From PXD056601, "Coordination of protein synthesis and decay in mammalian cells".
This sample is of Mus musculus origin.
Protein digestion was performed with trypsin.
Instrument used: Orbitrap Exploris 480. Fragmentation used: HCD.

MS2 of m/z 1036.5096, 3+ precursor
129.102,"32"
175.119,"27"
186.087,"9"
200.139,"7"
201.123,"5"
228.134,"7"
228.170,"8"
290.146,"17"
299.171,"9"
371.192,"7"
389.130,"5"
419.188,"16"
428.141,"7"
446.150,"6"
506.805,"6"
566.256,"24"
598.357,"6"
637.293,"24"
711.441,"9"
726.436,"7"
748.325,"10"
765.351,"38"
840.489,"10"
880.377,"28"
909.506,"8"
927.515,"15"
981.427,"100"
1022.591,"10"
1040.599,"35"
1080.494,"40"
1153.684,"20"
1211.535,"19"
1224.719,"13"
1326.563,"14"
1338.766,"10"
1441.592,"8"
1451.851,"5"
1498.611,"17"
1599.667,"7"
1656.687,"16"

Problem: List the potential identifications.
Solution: VKLQELESLIANLGTGDDMVTDQAFEDR (confident, 98%)

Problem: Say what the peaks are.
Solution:
y1	175.119
y2	290.146
y3	419.188
y4	566.256
y5	637.293
y6	765.351
y7	880.377
y8	981.427
y9	1080.494
y10	1211.535
y11	1326.563
y12	1441.592
y13	1498.611
y14	1599.667
y15	1656.687
b2	228.170
b5	598.357
b6	711.441
b7	840.489
b8	927.515
b9	1040.599
b10	1153.684
b11	1224.719
b12	1338.766
b13	1451.851
y6-NH3	748.325
b8-H2O	909.506
b9-H2O	1022.591
internal AN	186.087
internal NL-CO	200.139
internal SL	201.123
internal NL	228.134
internal IAN	299.171
internal LQE	371.192
internal TGDD	389.130

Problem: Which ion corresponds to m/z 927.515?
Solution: Ion b8 is the peak at m/z 927.515: the first 8 residues (VKLQELES), charge 1+.

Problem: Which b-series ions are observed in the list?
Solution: b2, b5, b6, b7, b8, b9, b10, b11, b12 and b13.

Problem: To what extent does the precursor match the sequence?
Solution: Computed m/z 1036.5116, giving -1.9 ppm error.

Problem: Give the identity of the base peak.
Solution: mz=981.427; ion=y8; description=the last 8 residues (TDQAFEDR), charge 1+